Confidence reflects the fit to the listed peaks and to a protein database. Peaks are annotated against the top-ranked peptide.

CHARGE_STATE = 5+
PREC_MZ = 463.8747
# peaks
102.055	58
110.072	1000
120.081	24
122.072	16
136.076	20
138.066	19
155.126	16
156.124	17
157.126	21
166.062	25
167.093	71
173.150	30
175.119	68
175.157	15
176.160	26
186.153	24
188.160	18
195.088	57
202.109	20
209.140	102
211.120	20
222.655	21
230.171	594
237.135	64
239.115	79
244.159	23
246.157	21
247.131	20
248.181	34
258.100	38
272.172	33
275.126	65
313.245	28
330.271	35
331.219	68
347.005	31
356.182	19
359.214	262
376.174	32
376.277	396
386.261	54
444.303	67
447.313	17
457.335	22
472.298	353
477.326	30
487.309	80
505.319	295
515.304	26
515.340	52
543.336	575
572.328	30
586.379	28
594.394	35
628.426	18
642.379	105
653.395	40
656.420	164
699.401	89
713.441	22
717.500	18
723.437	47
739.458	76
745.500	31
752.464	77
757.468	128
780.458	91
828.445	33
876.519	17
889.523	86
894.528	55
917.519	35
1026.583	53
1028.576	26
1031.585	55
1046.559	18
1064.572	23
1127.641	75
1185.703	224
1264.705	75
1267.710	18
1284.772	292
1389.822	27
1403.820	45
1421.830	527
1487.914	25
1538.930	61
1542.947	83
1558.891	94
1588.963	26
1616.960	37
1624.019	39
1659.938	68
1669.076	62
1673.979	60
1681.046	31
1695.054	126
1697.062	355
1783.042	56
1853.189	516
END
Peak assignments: 376.277 y1, 505.319 y2, 642.379 y3, 699.401 y4, 828.445 y5, 1185.703 y6, 1284.772 y7, 1421.830 y8, 1558.891 y9, 1659.938 y10, 359.214 b1, 472.298 b2, 543.336 b3, 656.420 b4, 757.468 b5, 894.528 b6, 1031.585 b7, 1487.914 b9, 1616.960 b10, 1673.979 b11, 487.309 y2-H2O, 244.159 y2-H2O(2+), 1403.820 y8-H2O, 739.458 b5-H2O, 876.519 b6-H2O, 331.219 a1, 444.303 a2, 515.340 a3, 628.426 a4, 1588.963 a10, 167.093 int(GH-CO), 195.088 int(GH), 209.140 int(HV-CO), 211.120 int(TH-CO), 237.135 int(HV), 239.115 int(TH), 247.131 int(HH-CO), 275.126 int(HH), 376.174 int(THH), 457.335 int(VK(tmt)), 586.379 int(VK(tmt)E), 594.394 int(HVK(tmt)), 723.437 int(HVK(tmt)E), 102.055 imm E, 110.072 imm H, 230.171 cleaved tag
Potential peptides:
1. (tmt)-EIAITHHVK(tmt)EGHEK(tmt) - 99%
Precursor error: +0.2 ppm
Intensity explained: 70%
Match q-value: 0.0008
Protein: Ribosomal protein S6 kinase alpha-3 (RPS6KA3, P51812)
Order not fixed by the main ion series: none

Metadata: The sample material stems from Homo sapiens. Digest: trypsin. Mass spectrometer used: Q Exactive HF-X. The peak lists were processed by MaxQuant, which moves fragments of known charge to their 1+ m/z.